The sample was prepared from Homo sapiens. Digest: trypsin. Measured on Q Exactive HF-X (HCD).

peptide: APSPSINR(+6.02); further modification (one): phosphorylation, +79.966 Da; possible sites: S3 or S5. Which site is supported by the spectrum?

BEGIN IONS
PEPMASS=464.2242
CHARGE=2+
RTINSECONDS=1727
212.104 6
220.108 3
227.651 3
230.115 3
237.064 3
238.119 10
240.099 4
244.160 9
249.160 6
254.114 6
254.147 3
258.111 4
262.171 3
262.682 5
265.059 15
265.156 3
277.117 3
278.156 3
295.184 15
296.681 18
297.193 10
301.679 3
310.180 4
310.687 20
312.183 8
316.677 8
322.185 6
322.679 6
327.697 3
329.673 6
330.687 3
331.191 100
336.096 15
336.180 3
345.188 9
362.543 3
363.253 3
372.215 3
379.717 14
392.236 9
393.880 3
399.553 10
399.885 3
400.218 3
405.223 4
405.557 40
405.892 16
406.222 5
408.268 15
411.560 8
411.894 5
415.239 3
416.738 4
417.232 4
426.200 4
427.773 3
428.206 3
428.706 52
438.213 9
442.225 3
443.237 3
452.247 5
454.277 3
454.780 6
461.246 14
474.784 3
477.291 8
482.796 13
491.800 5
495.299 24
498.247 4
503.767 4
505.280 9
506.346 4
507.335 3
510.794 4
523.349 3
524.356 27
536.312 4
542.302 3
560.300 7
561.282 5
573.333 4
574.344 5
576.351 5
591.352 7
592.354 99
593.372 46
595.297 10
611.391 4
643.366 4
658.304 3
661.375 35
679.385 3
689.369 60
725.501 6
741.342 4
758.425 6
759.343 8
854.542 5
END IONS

Modified at S3: APS(+79.97)PSINR(+6.02). When tested against y5++ at 296.681, y4 at 495.299 and y5 at 592.354, the placement at S3 holds and the placement at S5 does not.

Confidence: confident, 99%
Annotation: {"295.184": "y2 +NR(+6.02)", "408.268": "y3 +I", "495.299": "y4 +S", "592.354": "y5 +P", "296.681": "y5++", "759.343": "y6 +S(+79.97)", "428.706": "y7++ +P", "336.096": "b3 +APS(+79.97)", "278.156": "y2-NH3", "477.291": "y4-H2O", "574.344": "y5-H2O", "661.375": "y6-H3PO4", "741.342": "y6-H2O", "331.191": "y6-H3PO4++", "758.425": "y7-H3PO4", "379.717": "y7-H3PO4++", "238.119": "b3-H3PO4", "415.239": "prec-H3PO4++", "237.064": "internal-PS(+79.97)-CO", "265.059": "internal-PS(+79.97)"}